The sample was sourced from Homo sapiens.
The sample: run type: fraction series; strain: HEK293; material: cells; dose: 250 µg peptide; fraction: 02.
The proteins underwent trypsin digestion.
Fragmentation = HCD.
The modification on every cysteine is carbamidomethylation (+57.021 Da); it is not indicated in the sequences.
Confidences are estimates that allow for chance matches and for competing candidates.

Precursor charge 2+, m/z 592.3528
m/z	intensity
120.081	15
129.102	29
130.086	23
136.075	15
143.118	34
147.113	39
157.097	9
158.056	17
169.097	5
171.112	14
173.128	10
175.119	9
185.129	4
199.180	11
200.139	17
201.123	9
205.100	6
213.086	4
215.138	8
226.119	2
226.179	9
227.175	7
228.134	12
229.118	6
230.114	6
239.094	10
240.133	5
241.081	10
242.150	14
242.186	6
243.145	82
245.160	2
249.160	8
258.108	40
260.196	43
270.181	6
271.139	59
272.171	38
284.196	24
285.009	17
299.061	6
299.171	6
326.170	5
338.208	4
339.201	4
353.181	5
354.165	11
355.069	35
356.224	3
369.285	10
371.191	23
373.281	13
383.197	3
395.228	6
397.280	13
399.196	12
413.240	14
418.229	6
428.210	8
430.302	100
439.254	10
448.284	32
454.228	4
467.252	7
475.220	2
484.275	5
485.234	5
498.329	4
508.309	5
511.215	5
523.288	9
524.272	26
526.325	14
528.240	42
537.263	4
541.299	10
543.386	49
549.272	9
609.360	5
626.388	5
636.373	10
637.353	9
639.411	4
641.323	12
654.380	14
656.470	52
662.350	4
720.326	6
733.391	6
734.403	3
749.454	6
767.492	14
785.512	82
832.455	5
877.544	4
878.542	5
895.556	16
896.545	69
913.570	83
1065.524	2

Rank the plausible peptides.
(+43.01)-GGIQELIGLIK
Probability correct: 99%

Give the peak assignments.
y1: 147.113
y2: 260.196
y3: 373.281
y4: 430.302
y5: 543.386
y6: 656.470
y7: 785.512
y8: 913.570
b2: 158.056
b3: 271.139
b4: 399.196
b5: 528.240
b6: 641.323
y1-H2O: 129.102
y1-NH3: 130.086
y2-H2O: 242.186
y8-H2O: 895.556
y8-NH3: 896.545
y8-H2O²⁺: 448.284
b5-NH3: 511.215
a3: 243.145
int GI-CO: 143.118
int GI: 171.112
int LI-CO: 199.180
int LI: 227.175
int QE-CO: 230.114
int IQ: 242.150
int QE: 258.108
int LIG: 284.196
int GIQ: 299.171
int IQE-H2O: 353.181
int IQE: 371.191
int LIGL: 397.280
int ELIG: 413.240
int GIQE: 428.210
int IQEL: 484.275